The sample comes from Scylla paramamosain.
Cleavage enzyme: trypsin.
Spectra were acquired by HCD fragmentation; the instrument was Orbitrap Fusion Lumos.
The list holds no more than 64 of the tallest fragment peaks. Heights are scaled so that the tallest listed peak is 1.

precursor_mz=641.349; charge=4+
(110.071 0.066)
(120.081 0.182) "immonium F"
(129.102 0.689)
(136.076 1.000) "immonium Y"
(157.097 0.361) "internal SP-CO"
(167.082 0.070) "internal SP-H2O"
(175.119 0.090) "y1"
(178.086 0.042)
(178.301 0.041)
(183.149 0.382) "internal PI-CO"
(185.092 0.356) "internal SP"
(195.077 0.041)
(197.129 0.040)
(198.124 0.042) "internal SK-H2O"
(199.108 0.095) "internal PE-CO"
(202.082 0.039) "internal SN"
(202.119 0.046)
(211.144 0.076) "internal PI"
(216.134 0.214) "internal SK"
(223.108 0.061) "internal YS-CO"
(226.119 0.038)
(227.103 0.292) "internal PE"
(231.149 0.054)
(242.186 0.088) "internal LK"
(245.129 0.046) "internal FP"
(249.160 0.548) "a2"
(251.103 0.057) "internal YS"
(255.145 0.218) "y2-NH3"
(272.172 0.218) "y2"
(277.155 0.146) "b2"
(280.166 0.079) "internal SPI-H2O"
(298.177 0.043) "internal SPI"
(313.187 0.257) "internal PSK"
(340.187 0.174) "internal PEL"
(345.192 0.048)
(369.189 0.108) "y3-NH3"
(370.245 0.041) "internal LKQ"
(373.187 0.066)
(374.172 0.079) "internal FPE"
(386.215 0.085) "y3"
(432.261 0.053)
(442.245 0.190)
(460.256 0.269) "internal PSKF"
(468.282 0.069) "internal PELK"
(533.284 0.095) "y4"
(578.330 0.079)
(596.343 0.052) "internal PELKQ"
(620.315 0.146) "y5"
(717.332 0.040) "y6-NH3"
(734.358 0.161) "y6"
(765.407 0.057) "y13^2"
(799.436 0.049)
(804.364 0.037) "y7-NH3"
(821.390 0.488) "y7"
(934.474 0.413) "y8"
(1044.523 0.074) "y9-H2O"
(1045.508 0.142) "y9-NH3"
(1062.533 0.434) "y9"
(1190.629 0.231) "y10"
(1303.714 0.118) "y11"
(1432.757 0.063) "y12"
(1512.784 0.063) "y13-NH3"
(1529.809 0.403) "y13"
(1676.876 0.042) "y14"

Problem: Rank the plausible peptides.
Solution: IYSPIPSKFPELKQLSNSFNPR (firm, 99%)

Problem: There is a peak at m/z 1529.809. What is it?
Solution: Ion y13 is the peak at m/z 1529.809: the last 13 residues (PELKQLSNSFNPR), charge 1+.

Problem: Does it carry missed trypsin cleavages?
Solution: Cleavage was missed after K8 and K13, for a total of 2.